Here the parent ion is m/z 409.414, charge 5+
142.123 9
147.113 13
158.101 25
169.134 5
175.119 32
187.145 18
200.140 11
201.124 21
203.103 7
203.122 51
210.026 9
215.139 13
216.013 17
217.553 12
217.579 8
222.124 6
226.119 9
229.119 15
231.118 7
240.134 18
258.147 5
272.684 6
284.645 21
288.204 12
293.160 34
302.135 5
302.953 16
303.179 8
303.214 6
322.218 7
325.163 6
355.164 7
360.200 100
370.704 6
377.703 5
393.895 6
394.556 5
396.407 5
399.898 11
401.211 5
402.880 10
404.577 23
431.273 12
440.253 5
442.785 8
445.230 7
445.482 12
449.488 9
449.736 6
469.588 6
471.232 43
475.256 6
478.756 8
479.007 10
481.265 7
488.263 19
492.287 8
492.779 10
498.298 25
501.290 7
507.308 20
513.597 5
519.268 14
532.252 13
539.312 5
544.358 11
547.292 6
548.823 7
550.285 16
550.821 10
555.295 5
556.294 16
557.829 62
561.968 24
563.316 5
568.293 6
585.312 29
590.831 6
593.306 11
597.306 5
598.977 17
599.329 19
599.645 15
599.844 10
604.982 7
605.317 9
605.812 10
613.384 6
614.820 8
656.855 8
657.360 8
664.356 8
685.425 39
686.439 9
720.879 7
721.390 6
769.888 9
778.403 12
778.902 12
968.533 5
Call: MVEKDQDGGRKLTPQGQR
Assignment confidence: 99%
Lower-ranked matches: nothing close
PTMs: none
Intensity explained: 35%
Cleavages seen: 10 of 17
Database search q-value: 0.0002
Protein match: Small ribosomal subunit protein eS19 (RPS19, P39019)
Protein positions: 112-129
Order taken from the database: M1-V2, K4-D5, G8-T13
Assignments: 175.12 = y1, 203.12 = a2, 231.12 = b2, 284.65 = y5-NH3^2+, 293.16 = y5^2+, 303.18 = y2, 360.20 = y3, 399.90 = y11^3+, 440.25 = int. LTPQ, 471.23 = b4-NH3, 519.27 = b14^3+, 561.97 = y15^3+, 568.29 = y5-NH3, 585.31 = y5, 590.83 = y11-NH3^2+, 604.98 = y16^3+, 605.32 = y16^3+ M+1, 656.86 = y12^2+, 657.36 = y12^2+ M+1, 720.88 = y13^2+, 769.89 = b14-NH3^2+, 778.40 = b14^2+, 778.90 = b14^2+ M+1

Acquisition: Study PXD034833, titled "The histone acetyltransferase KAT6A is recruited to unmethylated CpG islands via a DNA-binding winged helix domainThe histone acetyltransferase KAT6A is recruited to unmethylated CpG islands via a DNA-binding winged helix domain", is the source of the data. Sampled organism(s): Homo sapiens. Affinity purification–mass spectrometry to identify interaction partners of the histone acetyltransferase KAT6A. FLAG-HA-tagged wild-type KAT6A, a winged helix WH1 KQ-AA DNA-binding mutant and a FLAG-HA-GFP control were stably expressed in HEK293 cells and immunoprecipitated, in biological triplicates. The sample: strain: HEK293; material: cells; extract: FLAG immunoprecipitation. The peptides result from digestion with trypsin. The peptide ions were fragmented by HCD; the mass spectrometer was Q Exactive HF.